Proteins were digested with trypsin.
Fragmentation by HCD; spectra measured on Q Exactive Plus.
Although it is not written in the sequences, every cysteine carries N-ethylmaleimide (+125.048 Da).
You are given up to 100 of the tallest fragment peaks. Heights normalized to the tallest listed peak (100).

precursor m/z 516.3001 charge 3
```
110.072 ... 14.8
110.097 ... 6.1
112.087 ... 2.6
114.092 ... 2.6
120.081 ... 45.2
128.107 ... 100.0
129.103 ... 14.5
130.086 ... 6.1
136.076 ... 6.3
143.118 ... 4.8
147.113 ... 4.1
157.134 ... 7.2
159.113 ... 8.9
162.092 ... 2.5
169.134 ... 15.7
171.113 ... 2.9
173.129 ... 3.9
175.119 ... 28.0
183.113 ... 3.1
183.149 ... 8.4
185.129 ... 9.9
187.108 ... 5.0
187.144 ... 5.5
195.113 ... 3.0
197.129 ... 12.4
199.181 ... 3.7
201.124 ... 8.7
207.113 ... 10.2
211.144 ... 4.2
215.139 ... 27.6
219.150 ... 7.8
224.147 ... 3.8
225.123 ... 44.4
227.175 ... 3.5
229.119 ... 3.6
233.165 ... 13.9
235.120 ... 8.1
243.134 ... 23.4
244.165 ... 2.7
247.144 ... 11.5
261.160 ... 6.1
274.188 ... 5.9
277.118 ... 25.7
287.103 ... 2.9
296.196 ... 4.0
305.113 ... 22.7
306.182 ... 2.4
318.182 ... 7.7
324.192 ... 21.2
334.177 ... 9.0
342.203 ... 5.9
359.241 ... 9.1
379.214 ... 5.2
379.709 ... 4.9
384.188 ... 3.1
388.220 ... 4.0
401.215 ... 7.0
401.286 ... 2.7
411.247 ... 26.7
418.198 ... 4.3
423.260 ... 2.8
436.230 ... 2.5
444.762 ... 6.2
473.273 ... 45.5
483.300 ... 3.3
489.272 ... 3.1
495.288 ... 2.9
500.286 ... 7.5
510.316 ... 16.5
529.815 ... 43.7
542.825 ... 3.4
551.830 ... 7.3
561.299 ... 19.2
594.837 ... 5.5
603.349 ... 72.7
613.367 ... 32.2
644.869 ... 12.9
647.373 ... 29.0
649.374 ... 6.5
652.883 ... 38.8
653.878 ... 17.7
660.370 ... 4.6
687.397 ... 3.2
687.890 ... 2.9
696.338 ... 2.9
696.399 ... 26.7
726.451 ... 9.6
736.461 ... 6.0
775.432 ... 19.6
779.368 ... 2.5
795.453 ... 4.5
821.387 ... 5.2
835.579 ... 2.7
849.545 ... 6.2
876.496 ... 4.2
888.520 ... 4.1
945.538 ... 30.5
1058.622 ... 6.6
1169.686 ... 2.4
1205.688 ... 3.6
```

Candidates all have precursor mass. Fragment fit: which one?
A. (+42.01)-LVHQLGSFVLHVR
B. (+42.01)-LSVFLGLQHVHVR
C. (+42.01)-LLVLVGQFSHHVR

B, sequence (+42.01)-LSVFLGLQHVHVR.

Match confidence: fairly high
Fragment matches:
  110.07 immonium H
  112.09 immonium R-NH3
  120.08 immonium F
  128.11 a(1)
  143.12 int LG-CO
  159.11 int SV-CO
  171.11 int LG
  175.12 y(1)
  187.11 int SV
  215.14 a(2)
  219.15 int VF-CO
  225.12 b(2)-H2O
  233.17 int FL-CO
  243.13 b(2)
  247.14 int VF
  261.16 int FL
  274.19 y(2)
  318.18 int FLG
  324.19 y(5) 2+
  334.18 int SVF
  342.20 b(3)
  379.71 y(6)-NH3 2+
  388.22 y(6) 2+
  411.25 y(3)
  436.23 int GLQH
  444.76 y(7) 2+
  473.27 y(8) 2+
  489.27 b(4)
  510.32 y(4)
  529.82 y(9) 2+
  594.84 y(10)-NH3 2+
  603.35 y(10) 2+
  647.37 y(5)
  652.88 y(11) 2+
  687.40 y(12)-H2O 2+
  687.89 y(12)-NH3 2+
  696.40 y(12) 2+
  775.43 y(6)
  888.52 y(7)
  945.54 y(8)
  1058.62 y(9)
  1205.69 y(10)